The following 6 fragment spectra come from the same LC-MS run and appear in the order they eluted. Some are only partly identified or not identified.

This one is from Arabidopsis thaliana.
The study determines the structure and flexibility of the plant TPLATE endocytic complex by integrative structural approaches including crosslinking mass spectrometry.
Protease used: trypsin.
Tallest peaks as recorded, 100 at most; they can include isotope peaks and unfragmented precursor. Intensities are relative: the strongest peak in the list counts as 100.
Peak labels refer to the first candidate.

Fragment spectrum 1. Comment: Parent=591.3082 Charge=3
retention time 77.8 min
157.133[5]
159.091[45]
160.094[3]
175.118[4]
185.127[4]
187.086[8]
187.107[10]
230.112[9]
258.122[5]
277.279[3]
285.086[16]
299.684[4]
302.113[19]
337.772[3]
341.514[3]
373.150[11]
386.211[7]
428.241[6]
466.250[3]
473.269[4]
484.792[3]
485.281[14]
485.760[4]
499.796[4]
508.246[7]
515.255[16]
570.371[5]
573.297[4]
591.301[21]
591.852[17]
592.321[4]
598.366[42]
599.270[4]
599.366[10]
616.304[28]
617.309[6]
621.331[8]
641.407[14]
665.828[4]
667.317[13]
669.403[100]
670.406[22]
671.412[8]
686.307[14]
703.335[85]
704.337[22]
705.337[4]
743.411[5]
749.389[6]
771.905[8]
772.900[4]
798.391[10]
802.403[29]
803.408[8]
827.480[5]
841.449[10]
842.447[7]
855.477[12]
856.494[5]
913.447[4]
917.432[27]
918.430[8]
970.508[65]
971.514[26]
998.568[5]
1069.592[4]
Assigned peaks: no assignments
Candidate: not identified

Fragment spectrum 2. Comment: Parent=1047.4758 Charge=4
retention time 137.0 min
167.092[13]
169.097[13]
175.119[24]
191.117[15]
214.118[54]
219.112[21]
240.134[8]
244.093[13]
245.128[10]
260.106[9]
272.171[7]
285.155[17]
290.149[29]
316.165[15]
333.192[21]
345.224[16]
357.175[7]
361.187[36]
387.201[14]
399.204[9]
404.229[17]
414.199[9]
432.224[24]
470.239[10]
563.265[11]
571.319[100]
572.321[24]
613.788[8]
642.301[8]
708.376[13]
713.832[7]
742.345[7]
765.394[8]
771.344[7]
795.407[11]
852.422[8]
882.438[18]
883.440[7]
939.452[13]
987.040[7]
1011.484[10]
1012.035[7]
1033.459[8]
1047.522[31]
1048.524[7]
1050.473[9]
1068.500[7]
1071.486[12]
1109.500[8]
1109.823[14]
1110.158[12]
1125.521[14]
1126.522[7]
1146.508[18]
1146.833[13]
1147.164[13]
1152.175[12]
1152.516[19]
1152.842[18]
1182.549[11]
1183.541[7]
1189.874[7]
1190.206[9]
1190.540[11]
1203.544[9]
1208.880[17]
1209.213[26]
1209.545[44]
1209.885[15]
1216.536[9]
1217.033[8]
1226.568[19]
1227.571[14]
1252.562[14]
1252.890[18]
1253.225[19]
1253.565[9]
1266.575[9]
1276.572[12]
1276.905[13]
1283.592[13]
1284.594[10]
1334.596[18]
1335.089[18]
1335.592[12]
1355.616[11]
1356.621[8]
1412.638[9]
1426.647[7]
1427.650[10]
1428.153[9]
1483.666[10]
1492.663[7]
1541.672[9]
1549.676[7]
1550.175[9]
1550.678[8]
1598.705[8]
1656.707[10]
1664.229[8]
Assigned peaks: no assignments
Candidate: none found

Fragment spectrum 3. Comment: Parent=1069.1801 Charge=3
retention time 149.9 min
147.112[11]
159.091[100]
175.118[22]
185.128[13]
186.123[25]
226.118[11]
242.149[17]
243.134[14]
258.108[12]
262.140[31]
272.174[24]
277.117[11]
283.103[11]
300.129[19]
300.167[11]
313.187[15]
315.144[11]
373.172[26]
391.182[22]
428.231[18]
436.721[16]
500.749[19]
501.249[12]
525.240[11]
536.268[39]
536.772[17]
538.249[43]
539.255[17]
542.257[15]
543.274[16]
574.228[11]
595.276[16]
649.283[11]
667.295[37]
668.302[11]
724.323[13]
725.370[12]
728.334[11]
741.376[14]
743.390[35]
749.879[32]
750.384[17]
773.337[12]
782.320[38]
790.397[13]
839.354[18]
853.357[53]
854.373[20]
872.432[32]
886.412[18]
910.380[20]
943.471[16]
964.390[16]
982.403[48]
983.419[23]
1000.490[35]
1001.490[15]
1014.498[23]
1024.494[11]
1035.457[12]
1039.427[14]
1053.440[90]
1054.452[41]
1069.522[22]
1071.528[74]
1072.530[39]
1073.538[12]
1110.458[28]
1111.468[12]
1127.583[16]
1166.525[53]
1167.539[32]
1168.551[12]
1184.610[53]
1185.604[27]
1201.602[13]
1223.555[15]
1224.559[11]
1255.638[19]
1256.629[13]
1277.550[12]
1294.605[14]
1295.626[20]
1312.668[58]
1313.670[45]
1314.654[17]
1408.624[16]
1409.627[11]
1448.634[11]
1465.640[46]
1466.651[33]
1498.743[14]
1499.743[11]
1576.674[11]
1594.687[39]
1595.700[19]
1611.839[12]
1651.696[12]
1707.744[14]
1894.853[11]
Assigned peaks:
mz,ion
147.11,y1
159.09,immonium W
185.13,int AI
186.12,b1
242.15,int IQ
243.13,int IE
258.11,int EQ
262.14,y2
272.17,int WL-CO
277.12,int EF
300.13,int GNQ
300.17,int WL
313.19,int QAI
315.14,int QW
373.17,y3-H2O
391.18,y3
428.23,int IQW
436.72,b7^2
500.75,b8^2
501.25,b8^2 iso1
536.27,b9^2
536.77,b9^2 iso1
538.25,y4
539.26,y4 iso1
543.27,b4
649.28,y5-H2O
667.30,y5
668.30,y5 iso1
724.32,y13-H2O^2
725.37,b6-H2O
741.38,b12-NH3^2
743.39,b6
749.88,b12^2
750.38,b12^2 iso1
782.32,y6
853.36,y7
854.37,y15^2
872.43,b7
964.39,y8-H2O
982.40,y8
1000.49,b8
1001.49,b8 iso1
1053.44,y9
1054.45,y9 iso1
1071.53,b9
1072.53,b9 iso1
1073.54,b9 iso2
1166.53,y10
1184.61,b10
1185.60,b10 iso1
1223.56,y21-NH3^2
1277.55,y11-NH3
1295.63,b11-NH3
1312.67,b11
1313.67,b11 iso1
1408.62,y12
1409.63,y12 iso1
1448.63,y13-NH3
1465.64,y13
1466.65,y13 iso1
1498.74,b12
1499.74,b12 iso1
1576.67,y14-H2O
1594.69,y14
1595.70,y14 iso1
1611.84,b13
1707.74,y15
Candidate: (cam)-KIEDSIEQAIQWLEGNQLAEADEFEDK
Posterior probability: 80%
Lower-ranked matches: K(cam)IEDSIEQAIQWLEGNQLAEADEFEDK (5%)
Localization is not certain.

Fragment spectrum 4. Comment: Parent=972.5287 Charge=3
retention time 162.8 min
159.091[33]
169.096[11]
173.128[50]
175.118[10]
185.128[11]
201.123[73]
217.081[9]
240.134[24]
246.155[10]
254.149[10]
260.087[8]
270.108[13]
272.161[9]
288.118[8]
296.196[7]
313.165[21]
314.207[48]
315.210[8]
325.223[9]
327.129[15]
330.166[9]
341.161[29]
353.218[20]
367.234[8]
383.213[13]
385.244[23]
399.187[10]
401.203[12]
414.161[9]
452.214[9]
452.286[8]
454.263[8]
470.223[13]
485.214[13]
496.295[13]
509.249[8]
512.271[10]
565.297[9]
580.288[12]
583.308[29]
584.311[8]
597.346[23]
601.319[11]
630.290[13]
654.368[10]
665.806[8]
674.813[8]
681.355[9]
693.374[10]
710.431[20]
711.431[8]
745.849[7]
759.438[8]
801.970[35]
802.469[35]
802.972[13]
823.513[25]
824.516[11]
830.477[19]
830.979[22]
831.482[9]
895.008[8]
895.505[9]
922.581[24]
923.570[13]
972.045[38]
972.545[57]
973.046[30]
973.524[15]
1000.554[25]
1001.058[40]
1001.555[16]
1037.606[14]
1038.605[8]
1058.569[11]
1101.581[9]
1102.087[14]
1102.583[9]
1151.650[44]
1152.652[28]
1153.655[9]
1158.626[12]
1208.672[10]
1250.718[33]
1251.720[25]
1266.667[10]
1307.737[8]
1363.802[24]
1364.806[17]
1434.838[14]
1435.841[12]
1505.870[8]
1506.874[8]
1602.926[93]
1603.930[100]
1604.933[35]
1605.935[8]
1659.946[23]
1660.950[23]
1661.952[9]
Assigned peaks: no assignments
Candidate: none found

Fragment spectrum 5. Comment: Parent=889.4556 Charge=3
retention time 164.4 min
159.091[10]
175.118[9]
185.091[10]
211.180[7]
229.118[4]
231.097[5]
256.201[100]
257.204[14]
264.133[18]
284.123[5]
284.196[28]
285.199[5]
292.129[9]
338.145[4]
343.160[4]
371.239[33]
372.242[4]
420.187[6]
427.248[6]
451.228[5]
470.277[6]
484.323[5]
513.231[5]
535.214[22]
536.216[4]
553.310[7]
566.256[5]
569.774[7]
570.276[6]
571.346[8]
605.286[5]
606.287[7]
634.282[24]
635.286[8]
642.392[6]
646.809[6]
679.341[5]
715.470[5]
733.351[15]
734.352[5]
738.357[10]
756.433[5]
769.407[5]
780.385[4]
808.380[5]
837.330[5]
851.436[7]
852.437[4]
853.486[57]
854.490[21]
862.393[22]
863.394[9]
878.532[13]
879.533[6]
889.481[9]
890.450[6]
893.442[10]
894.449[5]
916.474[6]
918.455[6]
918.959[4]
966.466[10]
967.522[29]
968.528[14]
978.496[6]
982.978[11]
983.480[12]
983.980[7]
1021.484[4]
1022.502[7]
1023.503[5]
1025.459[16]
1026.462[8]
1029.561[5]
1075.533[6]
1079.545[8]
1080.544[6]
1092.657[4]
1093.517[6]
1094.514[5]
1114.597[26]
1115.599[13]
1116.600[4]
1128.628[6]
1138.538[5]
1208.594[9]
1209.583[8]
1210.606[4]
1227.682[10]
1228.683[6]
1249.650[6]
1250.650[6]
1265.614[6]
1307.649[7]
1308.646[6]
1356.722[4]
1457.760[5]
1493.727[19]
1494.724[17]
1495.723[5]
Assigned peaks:
mz,ion
175.12,y1
264.13,a2
292.13,b2
343.16,int QDV
371.24,y3
372.24,y3 iso1
420.19,b3
427.25,y8^2
484.32,y4
535.21,b4
536.22,b4 iso1
606.29,a5
634.28,b5
635.29,b5 iso1
642.39,y6
733.35,b6
734.35,b6 iso1
756.43,y7
853.49,y8
854.49,y8 iso1
862.39,b7
863.39,b7 iso1
967.52,y9
968.53,y9 iso1
1025.46,b8
1026.46,b8 iso1
1114.60,y10
1115.60,y10 iso1
1116.60,y10 iso2
1138.54,b9
1227.68,y11
1228.68,y11 iso1
1356.72,y12
1457.76,y13
Candidate: (cam)-SFQDVVEYLATELFNPNASIPVR
Posterior probability: 70%
Lower-ranked matches: nothing close

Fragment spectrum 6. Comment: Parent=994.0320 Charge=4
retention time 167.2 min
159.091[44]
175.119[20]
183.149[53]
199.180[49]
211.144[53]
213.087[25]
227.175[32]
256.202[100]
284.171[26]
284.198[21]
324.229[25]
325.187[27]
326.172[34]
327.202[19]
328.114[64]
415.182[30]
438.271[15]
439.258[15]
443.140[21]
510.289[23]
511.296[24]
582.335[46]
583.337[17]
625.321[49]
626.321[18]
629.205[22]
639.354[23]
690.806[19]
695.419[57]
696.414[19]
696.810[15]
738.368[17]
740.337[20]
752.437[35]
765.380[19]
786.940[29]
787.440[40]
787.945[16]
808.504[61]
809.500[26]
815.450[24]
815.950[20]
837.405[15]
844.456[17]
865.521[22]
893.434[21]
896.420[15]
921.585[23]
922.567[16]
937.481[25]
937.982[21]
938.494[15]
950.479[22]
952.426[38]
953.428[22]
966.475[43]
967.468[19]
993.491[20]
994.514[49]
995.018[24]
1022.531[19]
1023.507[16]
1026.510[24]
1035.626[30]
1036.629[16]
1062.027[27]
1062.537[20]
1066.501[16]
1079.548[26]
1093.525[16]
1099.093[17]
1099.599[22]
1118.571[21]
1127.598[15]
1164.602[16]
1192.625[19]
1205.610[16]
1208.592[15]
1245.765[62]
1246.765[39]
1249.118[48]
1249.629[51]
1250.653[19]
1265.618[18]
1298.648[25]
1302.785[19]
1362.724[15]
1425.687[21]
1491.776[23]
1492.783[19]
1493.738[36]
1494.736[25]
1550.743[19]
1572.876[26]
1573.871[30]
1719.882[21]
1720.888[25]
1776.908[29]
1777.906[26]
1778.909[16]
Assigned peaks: no assignments
Candidate: not identified